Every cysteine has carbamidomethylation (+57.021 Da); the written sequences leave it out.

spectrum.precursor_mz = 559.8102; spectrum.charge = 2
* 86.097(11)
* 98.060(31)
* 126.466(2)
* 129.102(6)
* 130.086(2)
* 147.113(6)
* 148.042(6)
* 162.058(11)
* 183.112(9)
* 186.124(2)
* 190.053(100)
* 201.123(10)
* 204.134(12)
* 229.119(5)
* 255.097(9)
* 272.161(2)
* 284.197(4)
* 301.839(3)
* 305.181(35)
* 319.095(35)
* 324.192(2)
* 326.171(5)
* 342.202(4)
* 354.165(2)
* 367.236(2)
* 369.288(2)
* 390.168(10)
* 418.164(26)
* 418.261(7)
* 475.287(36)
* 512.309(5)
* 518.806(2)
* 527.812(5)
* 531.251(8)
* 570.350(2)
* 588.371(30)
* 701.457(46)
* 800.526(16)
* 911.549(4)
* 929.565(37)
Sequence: (+42.01)-M(+15.99)EVLLGITGK
Probability: 0.99
Calculated mass: 1117.6053 Da | Bonds covered: 9 of 9 | Protein: Proteasome subunit beta (SMACR_04055, A0A8S8ZZJ0) | Location: 1-10
Marked peaks:
86.097,imm(L/I)
129.102,y1-H2O
130.086,y1-NH3
147.113,y1
162.058,a1
186.124,y2-H2O
190.053,b1
201.123,int. EV-CO
204.134,y2
229.119,int. EV
255.097,b2-CH4SO
272.161,int. GIT
284.197,int. LLG
305.181,y3
319.095,b2
324.192,int. EVL-H2O
342.202,int. EVL
354.165,b3-CH4SO
390.168,a3
418.164,b3
418.261,y4
475.287,y5
527.812,parent-CH4SO^2
531.251,b4
588.371,y6
701.457,y7
800.526,y8
911.549,y9-H2O
929.565,y9

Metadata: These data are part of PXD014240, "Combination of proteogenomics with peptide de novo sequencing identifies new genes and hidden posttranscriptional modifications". The origin of the sample is Sordaria macrospora. Sample details: strain: R19027 (wild type); genotype: wild type; genome: PRJNA391581; material: mycelium; time: 7 days; medium: BMM liquid medium; method: trypsin digestion, pH 8. The peptides result from digestion with trypsin.